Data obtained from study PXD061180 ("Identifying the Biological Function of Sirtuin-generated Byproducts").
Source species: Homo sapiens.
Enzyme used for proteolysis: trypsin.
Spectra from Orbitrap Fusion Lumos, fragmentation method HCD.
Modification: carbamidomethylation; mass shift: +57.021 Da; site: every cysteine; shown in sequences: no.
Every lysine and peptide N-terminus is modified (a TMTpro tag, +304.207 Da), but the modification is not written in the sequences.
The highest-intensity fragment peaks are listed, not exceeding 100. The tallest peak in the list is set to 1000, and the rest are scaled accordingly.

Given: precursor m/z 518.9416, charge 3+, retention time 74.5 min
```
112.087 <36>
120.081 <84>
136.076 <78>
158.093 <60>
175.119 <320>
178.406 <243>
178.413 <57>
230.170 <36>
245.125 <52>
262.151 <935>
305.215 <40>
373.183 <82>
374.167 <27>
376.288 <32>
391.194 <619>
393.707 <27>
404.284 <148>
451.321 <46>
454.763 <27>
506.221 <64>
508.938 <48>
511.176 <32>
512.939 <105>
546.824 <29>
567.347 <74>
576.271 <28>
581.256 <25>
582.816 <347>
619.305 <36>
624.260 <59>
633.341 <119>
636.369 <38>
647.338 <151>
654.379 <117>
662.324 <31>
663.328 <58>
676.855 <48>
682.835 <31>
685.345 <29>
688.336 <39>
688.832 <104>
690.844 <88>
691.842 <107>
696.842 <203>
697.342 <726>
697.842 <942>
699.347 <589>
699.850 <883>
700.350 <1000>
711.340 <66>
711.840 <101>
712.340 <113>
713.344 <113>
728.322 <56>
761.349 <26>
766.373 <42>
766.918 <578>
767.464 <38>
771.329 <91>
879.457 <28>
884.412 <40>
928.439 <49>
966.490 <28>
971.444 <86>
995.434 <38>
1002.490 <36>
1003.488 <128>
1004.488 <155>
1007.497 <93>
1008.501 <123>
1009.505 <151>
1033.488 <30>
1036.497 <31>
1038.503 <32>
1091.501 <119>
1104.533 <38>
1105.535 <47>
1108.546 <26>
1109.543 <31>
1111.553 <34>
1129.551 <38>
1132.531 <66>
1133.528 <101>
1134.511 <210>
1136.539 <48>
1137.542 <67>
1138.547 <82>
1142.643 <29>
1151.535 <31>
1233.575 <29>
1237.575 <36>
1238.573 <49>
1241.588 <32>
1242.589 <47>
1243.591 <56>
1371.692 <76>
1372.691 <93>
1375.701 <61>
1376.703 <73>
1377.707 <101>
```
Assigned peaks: no assignments
Sequences that fit: none found
Observed mass: 1553.803 Da